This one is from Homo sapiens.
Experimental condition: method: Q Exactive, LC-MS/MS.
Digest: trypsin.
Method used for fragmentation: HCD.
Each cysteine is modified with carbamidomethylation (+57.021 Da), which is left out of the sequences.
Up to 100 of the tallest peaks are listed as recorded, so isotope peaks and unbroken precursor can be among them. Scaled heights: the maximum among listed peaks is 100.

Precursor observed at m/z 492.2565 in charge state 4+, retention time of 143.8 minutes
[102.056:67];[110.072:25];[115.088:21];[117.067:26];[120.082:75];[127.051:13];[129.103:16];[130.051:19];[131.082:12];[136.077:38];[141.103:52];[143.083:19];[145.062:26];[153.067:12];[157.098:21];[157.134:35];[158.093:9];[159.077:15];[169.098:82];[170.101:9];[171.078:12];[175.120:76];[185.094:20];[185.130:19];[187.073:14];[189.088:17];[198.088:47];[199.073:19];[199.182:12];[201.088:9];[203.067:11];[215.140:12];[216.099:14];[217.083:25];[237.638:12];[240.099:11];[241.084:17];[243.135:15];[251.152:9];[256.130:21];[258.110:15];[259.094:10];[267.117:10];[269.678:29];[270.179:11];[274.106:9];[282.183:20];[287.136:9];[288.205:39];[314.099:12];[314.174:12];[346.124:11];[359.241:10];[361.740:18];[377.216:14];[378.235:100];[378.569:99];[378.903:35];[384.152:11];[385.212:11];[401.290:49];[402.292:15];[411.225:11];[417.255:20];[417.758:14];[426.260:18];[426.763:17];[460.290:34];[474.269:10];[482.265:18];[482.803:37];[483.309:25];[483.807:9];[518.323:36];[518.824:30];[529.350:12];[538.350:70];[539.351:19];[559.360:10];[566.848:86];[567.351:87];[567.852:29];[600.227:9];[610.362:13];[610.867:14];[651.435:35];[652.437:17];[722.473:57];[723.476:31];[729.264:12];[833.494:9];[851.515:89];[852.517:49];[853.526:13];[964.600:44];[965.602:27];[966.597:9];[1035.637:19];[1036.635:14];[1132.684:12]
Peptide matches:
1) GSAADSEESPAIEAIHLLR: 99%
Share of listed intensity explained: 87%
Fragment ions: 102.06 is E immonium, 110.07 is H immonium, 115.09 is int AA-CO, 117.07 is a2, 127.05 is b2-H2O, 131.08 is int SA-CO, 141.10 is int PA-CO, 143.08 is int AA, 145.06 is b2, 157.10 is int SP-CO, 157.13 is int AI-CO, 158.09 is y1-NH3, 159.08 is int SA, 169.10 is int PA, 170.10 is int PA iso1, 175.12 is y1, 185.09 is int SP, 185.13 is int AI, 187.07 is int AD, 189.09 is int SE-CO, 198.09 is b3-H2O, 199.07 is int SE-H2O, 201.09 is int EA, 203.07 is int DS, 215.14 is int IE-CO, 216.10 is b3, 217.08 is int SE, 241.08 is int EE-H2O, 243.14 is int IE, 251.15 is int IH, 256.13 is int SPA, 258.11 is int AAD, 259.09 is int EE, 269.68 is y4²⁺, 270.18 is y4²⁺ iso1, 274.11 is int ADS, 282.18 is int PAI, 287.14 is b4, 288.21 is y2, 314.17 is int AIE, 346.12 is int SEE, 361.74 is y6²⁺, 378.24 is y10³⁺, 378.57 is y10³⁺ iso1, 378.90 is y10³⁺ iso2, 384.15 is b5-H2O, 385.21 is int AIEA, 401.29 is y3, 402.29 is y3 iso1, 411.23 is int PAIE, 417.26 is y7-H2O²⁺, 417.76 is y7-H2O²⁺ iso1, 426.26 is y7²⁺, 426.76 is y7²⁺ iso1, 482.27 is int PAIEA, 482.80 is y8²⁺, 483.31 is y8²⁺ iso1, 483.81 is y8²⁺ iso2, 518.32 is y9²⁺, 518.82 is y9²⁺ iso1, 538.35 is y4, 539.35 is y4 iso1, 566.85 is y10²⁺, 567.35 is y10²⁺ iso1, 567.85 is y10²⁺ iso2, 600.23 is b7-H2O, 610.36 is y11²⁺, 610.87 is y11²⁺ iso1, 651.44 is y5, 652.44 is y5 iso1, 722.47 is y6, 723.48 is y6 iso1, 851.52 is y7, 852.52 is y7 iso1, 853.53 is y7 iso2, 964.60 is y8, 965.60 is y8 iso1, 966.60 is y8 iso2, 1035.64 is y9, 1036.64 is y9 iso1, 1132.68 is y10